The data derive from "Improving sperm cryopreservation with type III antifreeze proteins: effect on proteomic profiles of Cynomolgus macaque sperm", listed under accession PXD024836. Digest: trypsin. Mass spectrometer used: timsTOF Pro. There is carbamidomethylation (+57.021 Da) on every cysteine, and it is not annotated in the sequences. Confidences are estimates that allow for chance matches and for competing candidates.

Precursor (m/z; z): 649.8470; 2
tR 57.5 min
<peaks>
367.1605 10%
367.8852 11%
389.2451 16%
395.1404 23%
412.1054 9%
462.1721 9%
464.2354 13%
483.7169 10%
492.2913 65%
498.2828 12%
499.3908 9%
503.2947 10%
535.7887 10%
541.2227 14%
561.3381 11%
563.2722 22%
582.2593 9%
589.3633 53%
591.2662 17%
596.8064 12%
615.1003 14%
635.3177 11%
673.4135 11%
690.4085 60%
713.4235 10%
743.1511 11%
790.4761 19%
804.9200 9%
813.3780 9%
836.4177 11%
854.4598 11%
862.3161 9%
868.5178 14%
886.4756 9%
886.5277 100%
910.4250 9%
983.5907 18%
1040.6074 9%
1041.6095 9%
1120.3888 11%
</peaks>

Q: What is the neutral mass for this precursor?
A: Result 1297.679 Da; calc: (m/z − 1.00728) × 2.

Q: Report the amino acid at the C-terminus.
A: The residue is arginine (R).

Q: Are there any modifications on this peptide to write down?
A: The answer is no.

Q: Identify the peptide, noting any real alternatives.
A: EEGPPVTTVLTR, confident, 99%

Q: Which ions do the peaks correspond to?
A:
mz,ion
389.25,y3+
492.29,y9++
589.36,y5+
591.27,b6-H2O+
690.41,y6+
868.52,y8-H2O+
886.53,y8+
983.59,y9+
1040.61,y10+
1041.61,y10+ M+1

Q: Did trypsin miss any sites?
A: None were missed.

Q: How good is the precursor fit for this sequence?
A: m/z (calc) = 649.8512; error = -6.4 ppm.